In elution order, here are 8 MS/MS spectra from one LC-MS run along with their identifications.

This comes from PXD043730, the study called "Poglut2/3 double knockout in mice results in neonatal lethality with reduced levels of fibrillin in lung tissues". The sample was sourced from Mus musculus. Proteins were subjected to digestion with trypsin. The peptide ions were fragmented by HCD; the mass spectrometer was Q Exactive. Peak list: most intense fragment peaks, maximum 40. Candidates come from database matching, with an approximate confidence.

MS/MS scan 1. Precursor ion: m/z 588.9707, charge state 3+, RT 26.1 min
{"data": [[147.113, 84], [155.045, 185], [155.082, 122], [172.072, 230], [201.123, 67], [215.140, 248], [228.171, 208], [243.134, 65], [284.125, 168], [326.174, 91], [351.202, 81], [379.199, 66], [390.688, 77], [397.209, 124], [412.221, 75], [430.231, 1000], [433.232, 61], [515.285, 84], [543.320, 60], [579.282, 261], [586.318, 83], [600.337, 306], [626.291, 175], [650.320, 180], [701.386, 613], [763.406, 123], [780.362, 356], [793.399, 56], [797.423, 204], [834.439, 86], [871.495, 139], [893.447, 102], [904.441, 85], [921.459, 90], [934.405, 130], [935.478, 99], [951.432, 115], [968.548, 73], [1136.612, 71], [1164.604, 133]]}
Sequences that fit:
* GNPGERGEPGITGLPGEK: 99%
Labelled peaks: 147.113 [y1]; 155.045 [b2-17]; 155.082 [PG internal]; 172.072 [b2]; 215.140 [IT internal]; 284.125 [PGE internal]; 351.202 [y7^2+]; 397.209 [EPGI internal]; 412.221 [y4-18]; 430.231 [y4]; 543.320 [y5]; 600.337 [y6]; 626.291 [PGERGE internal]; 701.386 [y7]; 797.423 [y16^2+]; 871.495 [y9]; 934.405 [b10-17]; 951.432 [b10]; 968.548 [y10]; 1136.612 [y12-18]
Likely co-fragmented peptide: EITALAPSTM[Oxidation]K (2+, m/z 589.31): 243.134 [b2]; 579.282 [y5]; 650.320 [y6]; 763.406 [y7]; 834.439 [y8]

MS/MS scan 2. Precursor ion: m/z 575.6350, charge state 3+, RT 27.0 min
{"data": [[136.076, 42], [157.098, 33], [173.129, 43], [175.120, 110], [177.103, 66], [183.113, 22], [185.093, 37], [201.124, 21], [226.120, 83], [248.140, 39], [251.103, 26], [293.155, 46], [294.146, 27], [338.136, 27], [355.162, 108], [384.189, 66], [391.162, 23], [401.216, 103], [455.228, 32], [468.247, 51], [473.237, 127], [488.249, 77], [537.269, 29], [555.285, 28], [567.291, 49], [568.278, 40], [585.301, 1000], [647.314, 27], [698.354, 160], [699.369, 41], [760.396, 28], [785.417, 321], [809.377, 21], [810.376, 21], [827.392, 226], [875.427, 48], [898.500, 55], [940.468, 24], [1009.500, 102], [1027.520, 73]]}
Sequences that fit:
* KQSEPQEISLPSPER: 99%
Labelled peaks: 157.098 [PS-28 internal]; 173.129 [IS-28 internal]; 175.120 [y1]; 183.113 [IS-18 internal]; 185.093 [PS internal]; 201.124 [IS internal]; 226.120 [PQ internal]; 293.155 [y5^2+]; 355.162 [EPQ internal]; 384.189 [y3-17]; 401.216 [y3]; 455.228 [b4-18]; 468.247 [PQEI internal]; 473.237 [b4]; 488.249 [y4]; 567.291 [y5-18]; 568.278 [y5-17]; 585.301 [y5]; 698.354 [b6]; 785.417 [y7]; 809.377 [b7-18]; 810.376 [b7-18 isotope]; 827.392 [b7]; 898.500 [y8]; 940.468 [b8]; 1009.500 [b9-18]

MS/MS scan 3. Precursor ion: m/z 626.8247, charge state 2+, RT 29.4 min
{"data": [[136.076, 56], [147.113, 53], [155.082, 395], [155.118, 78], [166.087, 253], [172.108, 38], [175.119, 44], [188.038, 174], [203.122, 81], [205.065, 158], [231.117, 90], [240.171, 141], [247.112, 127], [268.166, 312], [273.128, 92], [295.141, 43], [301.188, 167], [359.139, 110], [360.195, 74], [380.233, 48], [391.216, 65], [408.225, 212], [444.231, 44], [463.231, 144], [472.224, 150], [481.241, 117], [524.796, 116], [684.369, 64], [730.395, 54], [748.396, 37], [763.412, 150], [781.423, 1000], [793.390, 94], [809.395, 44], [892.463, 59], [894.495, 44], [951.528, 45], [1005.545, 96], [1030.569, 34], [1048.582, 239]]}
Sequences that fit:
* GM[Oxidation]PGLPGPAGTPGK: 99%
Labelled peaks: 147.113 [y1]; 155.082 [PG internal]; 205.065 [b2]; 268.166 [PGL internal]; 295.141 [b4-64]; 301.188 [y3]; 359.139 [b4]; 391.216 [y9^2+]; 408.225 [b5-64]; 444.231 [a5]; 472.224 [b5]; 481.241 [PGPAGT internal]; 524.796 [y12^2+]; 684.369 [y8]; 730.395 [b9-64]; 763.412 [y9-18]; 781.423 [y9]; 951.528 [y11]; 1030.569 [y12-18]; 1048.582 [y12]

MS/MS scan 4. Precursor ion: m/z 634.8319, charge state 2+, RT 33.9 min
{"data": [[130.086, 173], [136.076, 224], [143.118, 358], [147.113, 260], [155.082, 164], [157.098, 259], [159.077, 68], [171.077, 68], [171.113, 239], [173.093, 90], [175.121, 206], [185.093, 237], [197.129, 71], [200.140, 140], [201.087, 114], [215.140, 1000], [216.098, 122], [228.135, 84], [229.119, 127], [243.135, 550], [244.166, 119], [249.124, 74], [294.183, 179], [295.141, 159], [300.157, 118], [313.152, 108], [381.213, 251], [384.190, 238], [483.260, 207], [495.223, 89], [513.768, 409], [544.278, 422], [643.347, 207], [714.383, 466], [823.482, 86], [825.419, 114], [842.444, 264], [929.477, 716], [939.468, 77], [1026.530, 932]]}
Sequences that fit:
* IEPSQAVYSFK: 99%
Labelled peaks: 130.086 [y1-17]; 136.076 [immonium Y]; 143.118 [AV-28 internal]; 147.113 [y1]; 157.098 [PS-28 internal]; 171.113 [AV internal]; 185.093 [PS internal]; 215.140 [a2]; 216.098 [SQ internal]; 243.135 [b2]; 294.183 [y2]; 295.141 [PSQ-18 internal]; 313.152 [PSQ internal]; 381.213 [y3]; 384.190 [PSQA internal]; 483.260 [PSQAV internal]; 513.768 [y9^2+]; 544.278 [y4]; 643.347 [y5]; 714.383 [y6]; 825.419 [y7-17]; 842.444 [y7]; 929.477 [y8]; 1026.530 [y9]

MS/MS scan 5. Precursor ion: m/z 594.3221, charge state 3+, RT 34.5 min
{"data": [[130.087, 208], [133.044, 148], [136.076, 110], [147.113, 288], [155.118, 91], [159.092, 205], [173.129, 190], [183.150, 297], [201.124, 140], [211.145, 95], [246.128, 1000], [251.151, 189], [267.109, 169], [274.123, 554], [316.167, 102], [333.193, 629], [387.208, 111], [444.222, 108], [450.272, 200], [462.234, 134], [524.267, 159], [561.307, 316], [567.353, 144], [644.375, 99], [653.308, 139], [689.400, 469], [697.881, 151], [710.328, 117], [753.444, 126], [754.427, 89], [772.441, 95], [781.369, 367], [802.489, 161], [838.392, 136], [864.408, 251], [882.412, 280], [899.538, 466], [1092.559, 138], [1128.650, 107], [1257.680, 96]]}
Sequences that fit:
* C[Carbamidomethyl]LIHEGATPIKVEWK: 99%
Labelled peaks: 130.087 [y1-17]; 133.044 [a1]; 147.113 [y1]; 159.092 [immonium W]; 183.150 [PI-28 internal]; 211.145 [PI internal]; 246.128 [a2]; 251.151 [IH internal]; 267.109 [HE internal]; 274.123 [b2]; 316.167 [y2-17]; 333.193 [y2]; 387.208 [b3]; 444.222 [y3-18]; 450.272 [y7^2+]; 462.234 [y3]; 524.267 [b4]; 561.307 [y4]; 567.353 [PIKVE internal]; 653.308 [b5]; 689.400 [y5]; 697.881 [y12^2+]; 710.328 [b6]; 754.427 [y13^2+]; 781.369 [b7]; 802.489 [y6]; 864.408 [b8-18]; 882.412 [b8]; 899.538 [y7]; 1092.559 [b10]; 1128.650 [y10]; 1257.680 [y11]

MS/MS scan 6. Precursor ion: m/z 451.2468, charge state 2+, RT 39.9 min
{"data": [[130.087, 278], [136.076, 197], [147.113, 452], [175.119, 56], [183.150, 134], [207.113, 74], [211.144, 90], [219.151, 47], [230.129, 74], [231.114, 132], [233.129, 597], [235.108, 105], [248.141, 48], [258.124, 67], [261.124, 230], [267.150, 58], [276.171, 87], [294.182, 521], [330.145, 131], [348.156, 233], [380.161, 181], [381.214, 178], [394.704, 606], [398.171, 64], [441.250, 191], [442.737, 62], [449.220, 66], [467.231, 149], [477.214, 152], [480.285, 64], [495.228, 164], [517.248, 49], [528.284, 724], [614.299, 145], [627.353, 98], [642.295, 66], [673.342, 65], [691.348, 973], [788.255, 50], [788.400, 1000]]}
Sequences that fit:
* IPYSFFK: 99%
Labelled peaks: 130.087 [y1-17]; 136.076 [immonium Y]; 147.113 [y1]; 183.150 [a2]; 207.113 [SF-28 internal]; 211.144 [b2]; 233.129 [PY-28 internal]; 235.108 [SF internal]; 261.124 [PY internal]; 276.171 [y2-18]; 294.182 [y2]; 330.145 [PYS-18 internal]; 348.156 [PYS internal]; 380.161 [YSF-18 internal]; 394.704 [y6^2+]; 398.171 [YSF internal]; 441.250 [y3]; 442.737 [prec-17^2+]; 495.228 [PYSF internal]; 528.284 [y4]; 642.295 [PYSFF internal]; 673.342 [y5-18]; 691.348 [y5]; 788.400 [y6]

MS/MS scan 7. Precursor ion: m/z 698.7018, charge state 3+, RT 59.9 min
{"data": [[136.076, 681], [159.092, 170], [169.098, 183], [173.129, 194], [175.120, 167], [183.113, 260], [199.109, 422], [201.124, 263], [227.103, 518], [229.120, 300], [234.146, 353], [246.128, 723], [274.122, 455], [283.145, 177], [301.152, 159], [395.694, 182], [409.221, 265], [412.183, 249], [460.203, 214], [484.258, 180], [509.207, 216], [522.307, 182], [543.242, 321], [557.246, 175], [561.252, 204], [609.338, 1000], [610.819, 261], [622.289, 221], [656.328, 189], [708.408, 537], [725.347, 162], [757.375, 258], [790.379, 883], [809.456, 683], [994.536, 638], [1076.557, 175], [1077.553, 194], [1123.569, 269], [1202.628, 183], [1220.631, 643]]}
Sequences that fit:
* C[Carbamidomethyl]IWTITVPEGQTVSLSFR: 99%
Labelled peaks: 159.092 [immonium W]; 173.129 [TV-28 internal]; 175.120 [y1]; 183.113 [TV-18 internal]; 199.109 [PE-28 internal]; 201.124 [TV internal]; 227.103 [PE internal]; 246.128 [a2]; 274.122 [b2]; 409.221 [y3]; 412.183 [PEGQ internal]; 460.203 [b3]; 522.307 [y4]; 543.242 [b4-18]; 561.252 [b4]; 609.338 [y5]; 610.819 [y11^2+]; 656.328 [b5-18]; 708.408 [y6]; 757.375 [b6-18]; 809.456 [y7]; 994.536 [y9]; 1123.569 [y10]; 1202.628 [y11-18]; 1220.631 [y11]

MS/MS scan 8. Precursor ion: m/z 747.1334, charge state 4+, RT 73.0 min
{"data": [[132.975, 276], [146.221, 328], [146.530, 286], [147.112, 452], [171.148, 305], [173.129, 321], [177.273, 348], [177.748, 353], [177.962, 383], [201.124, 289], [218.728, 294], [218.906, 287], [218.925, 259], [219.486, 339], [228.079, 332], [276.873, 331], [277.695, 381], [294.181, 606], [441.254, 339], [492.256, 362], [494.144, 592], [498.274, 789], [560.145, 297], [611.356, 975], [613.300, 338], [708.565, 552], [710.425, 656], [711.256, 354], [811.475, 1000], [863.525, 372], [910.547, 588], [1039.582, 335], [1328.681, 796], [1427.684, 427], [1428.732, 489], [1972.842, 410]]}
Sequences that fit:
* TGPAATTLSDTAAAESLVDSSEVTVIGFFK: 90%
Labelled peaks: 147.112 [y1]; 173.129 [LS-28 internal]; 201.124 [LS internal]; 294.181 [y2]; 441.254 [y3]; 498.274 [y4]; 611.356 [y5]; 710.425 [y6]; 811.475 [y7]; 910.547 [y8]; 1039.582 [y9]; 1328.681 [y12]; 1427.684 [b16-18]